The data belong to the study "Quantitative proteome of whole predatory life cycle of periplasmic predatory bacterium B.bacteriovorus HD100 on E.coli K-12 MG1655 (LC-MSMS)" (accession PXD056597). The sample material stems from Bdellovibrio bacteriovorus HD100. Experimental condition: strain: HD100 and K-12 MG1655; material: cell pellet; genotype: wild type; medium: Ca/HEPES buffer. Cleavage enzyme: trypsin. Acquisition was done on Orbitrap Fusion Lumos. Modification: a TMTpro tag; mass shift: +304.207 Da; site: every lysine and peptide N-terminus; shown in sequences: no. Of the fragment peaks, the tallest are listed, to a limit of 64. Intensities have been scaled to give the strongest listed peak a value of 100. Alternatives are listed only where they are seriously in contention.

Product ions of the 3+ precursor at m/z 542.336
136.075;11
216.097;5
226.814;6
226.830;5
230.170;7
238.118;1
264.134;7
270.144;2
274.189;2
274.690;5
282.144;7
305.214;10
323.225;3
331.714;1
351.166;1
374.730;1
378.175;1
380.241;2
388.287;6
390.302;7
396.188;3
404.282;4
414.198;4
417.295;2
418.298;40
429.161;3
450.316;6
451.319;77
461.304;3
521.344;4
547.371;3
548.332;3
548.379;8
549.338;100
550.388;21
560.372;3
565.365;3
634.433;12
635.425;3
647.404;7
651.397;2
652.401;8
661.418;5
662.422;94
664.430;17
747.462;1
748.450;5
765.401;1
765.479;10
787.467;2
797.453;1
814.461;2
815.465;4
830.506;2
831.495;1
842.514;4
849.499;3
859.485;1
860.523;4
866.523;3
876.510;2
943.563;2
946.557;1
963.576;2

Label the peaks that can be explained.
int(TN) 216.097, intact tag 305.214, y(4)-17^2+ 374.730, a(1) 390.302, int(PTTN) 414.198, b(1) 418.298, y(1) 451.319, a(2) 521.344, b(2) 549.338, y(2) 550.388, a(3) 634.433, y(3)-17 647.404, b(3) 662.422, y(3) 664.430, y(4)-18 747.462, y(4)-17 748.450, y(4) 765.479, b(5)-18 842.514, y(5)-17 849.499, b(5) 860.523, y(5) 866.523, b(6)-18 943.563, y(6)-17 946.557, y(6) 963.576

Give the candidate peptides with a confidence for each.
IMIPTTNVK (prob. 99%)

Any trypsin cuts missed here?
Missed cleavages: none.

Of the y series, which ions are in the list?
y1, y2, y3, y4, y5 and y6.

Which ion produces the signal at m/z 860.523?
The m/z 860.523 peak is b(5), meaning the first 5 residues (IMIPT), charge 1+.